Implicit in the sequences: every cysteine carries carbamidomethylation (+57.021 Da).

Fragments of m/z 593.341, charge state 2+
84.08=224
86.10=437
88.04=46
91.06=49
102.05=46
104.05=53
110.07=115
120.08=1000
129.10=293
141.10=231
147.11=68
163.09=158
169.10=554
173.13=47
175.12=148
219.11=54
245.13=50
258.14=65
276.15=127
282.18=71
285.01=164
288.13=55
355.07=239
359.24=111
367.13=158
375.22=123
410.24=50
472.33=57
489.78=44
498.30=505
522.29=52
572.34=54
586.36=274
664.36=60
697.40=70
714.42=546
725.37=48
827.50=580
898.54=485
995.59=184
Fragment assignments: 175.12 [y1+] | 359.24 [y3+] | 472.33 [y4+] | 586.36 [y5+] | 714.42 [y6+] | 827.50 [y7+] | 898.54 [y8+] | 995.59 [y9+] | 498.30 [y9++] | 288.13 [b2+] | 697.40 [y6-NH3+] | 489.78 [y9-NH3++] | 163.09 [a1+] | 141.10 [internal PA-CO] | 169.10 [internal PA] | 282.18 [internal PAI] | 410.24 [internal PAIQ] | 86.10 [imm. L/I] | 120.08 [imm. F]
Match: [Carbamyl]-FPAIQNLALR (0.99)
Theoretical neutral mass: 1184.6666 Da
Share of listed intensity explained: 72%
Organism: Homo sapiens
Precursor neutral mass: 1184.667 Da

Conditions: Sampled organism(s): Homo sapiens. Sample conditions: material: urine; method: MStern blot, Q Exactive, 75 min gradient, DDA. Proteolytic enzyme: trypsin. Ions fragmented via HCD.